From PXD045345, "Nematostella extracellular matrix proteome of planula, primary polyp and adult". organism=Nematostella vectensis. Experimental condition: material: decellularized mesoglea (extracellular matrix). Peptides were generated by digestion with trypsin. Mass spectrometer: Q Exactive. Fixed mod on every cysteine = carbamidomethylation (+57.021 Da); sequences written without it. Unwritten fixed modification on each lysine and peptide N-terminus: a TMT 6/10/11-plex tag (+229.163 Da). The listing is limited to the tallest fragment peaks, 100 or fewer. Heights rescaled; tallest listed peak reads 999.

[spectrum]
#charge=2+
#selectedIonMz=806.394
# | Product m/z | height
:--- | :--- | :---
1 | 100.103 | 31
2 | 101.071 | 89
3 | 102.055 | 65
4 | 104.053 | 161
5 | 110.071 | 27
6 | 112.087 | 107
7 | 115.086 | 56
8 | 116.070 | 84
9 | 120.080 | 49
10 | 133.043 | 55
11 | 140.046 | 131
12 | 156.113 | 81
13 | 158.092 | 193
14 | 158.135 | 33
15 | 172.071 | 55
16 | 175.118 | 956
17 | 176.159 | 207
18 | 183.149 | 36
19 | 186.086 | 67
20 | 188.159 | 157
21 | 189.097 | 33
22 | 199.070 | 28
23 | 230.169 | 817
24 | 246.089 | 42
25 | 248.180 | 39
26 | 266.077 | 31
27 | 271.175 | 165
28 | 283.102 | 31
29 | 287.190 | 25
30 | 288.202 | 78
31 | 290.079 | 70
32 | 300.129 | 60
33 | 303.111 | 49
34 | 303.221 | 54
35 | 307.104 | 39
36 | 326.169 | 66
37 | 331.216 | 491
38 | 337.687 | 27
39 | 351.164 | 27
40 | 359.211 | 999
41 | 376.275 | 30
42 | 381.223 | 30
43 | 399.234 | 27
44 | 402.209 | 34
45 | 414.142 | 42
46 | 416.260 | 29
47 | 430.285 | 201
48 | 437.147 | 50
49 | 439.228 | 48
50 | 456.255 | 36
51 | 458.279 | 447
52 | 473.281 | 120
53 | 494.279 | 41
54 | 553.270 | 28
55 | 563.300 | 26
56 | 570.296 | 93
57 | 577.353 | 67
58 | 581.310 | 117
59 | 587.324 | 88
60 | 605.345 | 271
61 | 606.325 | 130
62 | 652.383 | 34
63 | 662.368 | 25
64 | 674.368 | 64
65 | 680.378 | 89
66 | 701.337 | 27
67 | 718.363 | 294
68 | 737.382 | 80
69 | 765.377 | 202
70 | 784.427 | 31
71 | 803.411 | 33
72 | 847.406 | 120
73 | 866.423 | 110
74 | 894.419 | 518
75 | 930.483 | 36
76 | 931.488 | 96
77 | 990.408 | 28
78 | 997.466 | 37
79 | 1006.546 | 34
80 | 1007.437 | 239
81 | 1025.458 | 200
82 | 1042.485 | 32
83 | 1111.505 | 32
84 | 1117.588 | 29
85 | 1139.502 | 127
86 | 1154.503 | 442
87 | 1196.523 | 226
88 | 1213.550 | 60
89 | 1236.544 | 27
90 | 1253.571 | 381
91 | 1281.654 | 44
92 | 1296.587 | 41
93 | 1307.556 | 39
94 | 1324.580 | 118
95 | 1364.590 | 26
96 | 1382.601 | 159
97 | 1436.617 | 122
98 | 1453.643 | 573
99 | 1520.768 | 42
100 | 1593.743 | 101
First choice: EVFCEMNGQLR
Est. probability: 0.99
Runners-up: none found
Explained intensity: 73%; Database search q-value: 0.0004; Source protein: Pyruvate carboxylase (NEMVEDRAFT_v1g178585, A7RIZ1); Precursor neutral mass: 1610.773 Da; Order taken from the database: none
Interpreted peaks: 359.21 b1+, 175.12 y1+, 230.17 whole tag, 894.42 b5+, 331.22 a1+, 458.28 b2+, 1154.50 y9+, 1253.57 y10+, 718.36 y6+, 605.35 b3+, 1007.44 y8+, 1196.52 b8+, 765.38 b4+, 430.29 a2+, 1025.46 b6+, 158.09 y1-NH3+, 271.18 y2-NH3+, 104.05 imm. M, 1139.50 b7+, 473.28 y4+, 847.41 y7+, 1324.58 b9+, 866.42 a5+, 112.09 imm. R-NH3, 570.30 y5-NH3+, 101.07 imm. Q, 587.32 y5+, 737.38 a4+, 288.20 y2+, 290.08 int(CE), 186.09 int(GQ), 577.35 a3+, 102.06 imm. E, 300.13 int(NGQ), 133.04 imm. C(cam), 172.07 int(NG), 437.15 int(FCE), 303.11 int(MNG), 120.08 imm. F, 246.09 int(MN), 1296.59 a9+, 1307.56 b9-NH3+, 997.47 a6+, 456.26 y4-NH3+, 1111.51 a7+, 416.26 y3+, 990.41 y8-NH3+, 399.23 y3-NH3+, 701.34 y6-NH3+, 1236.54 y10-NH3+